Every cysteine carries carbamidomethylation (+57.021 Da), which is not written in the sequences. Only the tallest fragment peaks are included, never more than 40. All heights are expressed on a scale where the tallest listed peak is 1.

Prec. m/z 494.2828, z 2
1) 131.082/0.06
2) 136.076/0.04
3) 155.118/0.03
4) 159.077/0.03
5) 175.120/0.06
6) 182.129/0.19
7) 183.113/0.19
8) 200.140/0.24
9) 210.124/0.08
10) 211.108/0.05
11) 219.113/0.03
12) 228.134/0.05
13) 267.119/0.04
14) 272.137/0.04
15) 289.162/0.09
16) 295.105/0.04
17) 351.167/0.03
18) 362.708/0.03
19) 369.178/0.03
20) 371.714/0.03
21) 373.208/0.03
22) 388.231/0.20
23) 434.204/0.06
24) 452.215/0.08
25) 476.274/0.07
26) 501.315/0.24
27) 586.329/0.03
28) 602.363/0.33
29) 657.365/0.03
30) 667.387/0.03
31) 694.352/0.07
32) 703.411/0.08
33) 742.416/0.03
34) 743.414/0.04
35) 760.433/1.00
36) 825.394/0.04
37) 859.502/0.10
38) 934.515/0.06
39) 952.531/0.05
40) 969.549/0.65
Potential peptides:
1. QVGTTLVNR [99%]
Mods: none
Molecular formula: C41H74N14O14
Monoisotopic mass: 986.5509 Da
Mass error: +0.2 ppm
Matched intensity: 60%
Bond coverage: 8 of 8
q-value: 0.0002
Species: Spodoptera frugiperda
Measured neutral mass: 986.551 Da
Annotated peaks: internal GT-CO 131.082 | internal GT 159.077 | y1+ 175.120 | a2+ 200.140 | b2-H2O+ 210.124 | b2-NH3+ 211.108 | b2+ 228.134 | y2-NH3+ 272.137 | y2+ 289.162 | b4-NH3+ 369.178 | y7-H2O++ 371.714 | internal GTTL 373.208 | y3+ 388.231 | y4+ 501.315 | y5+ 602.363 | y6+ 703.411 | y7-H2O+ 742.416 | y7+ 760.433 | y8+ 859.502

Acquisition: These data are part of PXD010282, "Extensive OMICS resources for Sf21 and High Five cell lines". Organisms in this study: Spodoptera frugiperda and Trichoplusia ni. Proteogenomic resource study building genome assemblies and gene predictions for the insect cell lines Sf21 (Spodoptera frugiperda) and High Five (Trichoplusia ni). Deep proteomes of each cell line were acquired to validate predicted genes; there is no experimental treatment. The sample: strain: High Five; material: cells; extract: tryptic peptides, high pH reversed-phase prefractionated; method: MaxQuant Andromeda peak list, HCD FTMS. Enzymatic digestion was performed using trypsin. Fragment m/z values are singly charged equivalents where a charge could be assigned, and as recorded otherwise.